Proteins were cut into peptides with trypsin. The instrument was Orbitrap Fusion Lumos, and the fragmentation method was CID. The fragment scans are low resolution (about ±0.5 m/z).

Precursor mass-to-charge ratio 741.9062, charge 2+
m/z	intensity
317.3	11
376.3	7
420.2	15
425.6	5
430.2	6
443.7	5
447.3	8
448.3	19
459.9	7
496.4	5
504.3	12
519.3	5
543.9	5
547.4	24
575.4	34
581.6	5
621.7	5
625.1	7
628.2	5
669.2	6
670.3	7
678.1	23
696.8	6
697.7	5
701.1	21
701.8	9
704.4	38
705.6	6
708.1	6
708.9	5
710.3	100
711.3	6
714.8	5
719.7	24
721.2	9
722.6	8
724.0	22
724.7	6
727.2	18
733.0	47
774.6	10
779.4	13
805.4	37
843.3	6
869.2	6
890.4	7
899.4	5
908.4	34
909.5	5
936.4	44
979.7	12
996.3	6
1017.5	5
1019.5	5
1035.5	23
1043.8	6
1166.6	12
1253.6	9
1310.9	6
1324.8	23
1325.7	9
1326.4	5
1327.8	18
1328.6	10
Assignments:
733.0 → prec-H2O++
936.4 → y6
704.4 → y4
805.4 → y5
575.4 → y3
908.4 → b6
547.4 → b3
1035.5 → y7
448.3 → b2
420.2 → a2
779.4 → b5
504.3 → y2
1166.6 → y8
317.3 → b1
376.3 → y1
890.4 → b6-H2O
430.2 → b2-H2O
519.3 → a3
909.5 → b6 13C
1017.5 → y7-H2O
Ranking:
#1 [TMT6plex]-SMVMTEAQK[TMT6plex]: very strong, 99%
Formula: C57[13C]8H113N13[15N]2O19S2
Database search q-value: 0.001
Observed mass: 1481.798 Da
Order not fixed by the main ion series: none